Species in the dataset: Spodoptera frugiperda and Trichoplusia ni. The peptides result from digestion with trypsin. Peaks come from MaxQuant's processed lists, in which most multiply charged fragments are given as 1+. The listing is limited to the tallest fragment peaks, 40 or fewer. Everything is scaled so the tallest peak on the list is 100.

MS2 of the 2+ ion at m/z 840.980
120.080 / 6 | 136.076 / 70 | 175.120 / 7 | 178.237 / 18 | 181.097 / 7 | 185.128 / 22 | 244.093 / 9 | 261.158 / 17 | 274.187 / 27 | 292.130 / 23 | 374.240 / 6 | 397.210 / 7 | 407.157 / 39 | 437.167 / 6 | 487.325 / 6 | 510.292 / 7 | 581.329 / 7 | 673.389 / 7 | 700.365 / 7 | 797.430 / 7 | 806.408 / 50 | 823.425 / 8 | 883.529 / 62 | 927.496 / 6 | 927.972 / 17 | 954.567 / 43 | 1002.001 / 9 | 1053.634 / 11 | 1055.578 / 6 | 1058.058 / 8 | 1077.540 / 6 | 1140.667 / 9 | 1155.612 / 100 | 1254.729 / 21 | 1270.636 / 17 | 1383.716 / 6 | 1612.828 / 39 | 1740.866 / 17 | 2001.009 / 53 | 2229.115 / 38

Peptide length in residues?
Peptide length = 16 residues.

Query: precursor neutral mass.
1679.945 Da [(m/z − 1.00728) × 2].

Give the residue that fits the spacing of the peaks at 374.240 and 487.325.
Measured gap 113.085 versus residue mass 113.084: a match to leucine or isoleucine (L/I).

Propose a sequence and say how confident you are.
LAIENSVAPLDALINK
Confidence in the match: confident

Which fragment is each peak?
185.128 b2; 261.158 y2; 374.240 y3; 397.210 int. APLD; 487.325 y4; 510.292 int. PLDAL; 673.389 y6; 883.529 y8; 954.567 y9; 1053.634 y10; 1140.667 y11

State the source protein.
Muscle-specific protein 300 kDa isoform X1 (LOC118265080, A0A9R0F4L3, Spodoptera frugiperda), residues 4742 to 4757; number of other genes with the same peptide: 2.

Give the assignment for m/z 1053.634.
Ion: y10. m/z: 1053.634. Corresponds to the last 10 residues (VAPLDALINK), charge 1+.

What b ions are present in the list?
b2.